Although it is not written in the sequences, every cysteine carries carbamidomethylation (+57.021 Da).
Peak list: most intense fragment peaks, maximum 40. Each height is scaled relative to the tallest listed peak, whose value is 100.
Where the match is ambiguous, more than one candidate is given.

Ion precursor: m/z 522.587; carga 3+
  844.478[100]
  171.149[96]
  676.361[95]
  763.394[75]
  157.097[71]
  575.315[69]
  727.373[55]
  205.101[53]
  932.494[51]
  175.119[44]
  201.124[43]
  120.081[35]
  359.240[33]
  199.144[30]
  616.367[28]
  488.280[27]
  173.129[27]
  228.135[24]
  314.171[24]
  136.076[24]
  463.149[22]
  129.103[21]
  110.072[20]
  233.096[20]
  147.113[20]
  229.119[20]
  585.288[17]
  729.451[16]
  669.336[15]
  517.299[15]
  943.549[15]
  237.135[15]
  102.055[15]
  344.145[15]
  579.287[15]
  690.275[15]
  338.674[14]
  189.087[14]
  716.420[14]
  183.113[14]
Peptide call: TMDDLNLSTSEALR
Probability: 0.99
Modifications: none
Elemental formula: C63H108N18O26S
Cleavages seen: 9 of 13
Protein match: Diacylglycerol kinase alpha (DGKA, P23743)
Protein positions: 354-367
Taxon: Homo sapiens
Neutral mass: 1564.739 Da
Interpreted peaks: [(175.12, "y1"), (359.24, "y3"), (488.28, "y4"), (575.32, "y5"), (676.36, "y6"), (763.39, "y7"), (233.10, "b2"), (463.15, "b4"), (690.28, "b6"), (205.10, "a2"), (314.17, "internal EAL"), (344.15, "internal DDL"), (102.06, "immonium E")]

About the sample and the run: The sample originates from Homo sapiens. The sample: material: bladder tissue; method: LC-MS/MS, Q Exactive HF. The protein sample was treated with trypsin for digestion. How were the ions fragmented? By HCD.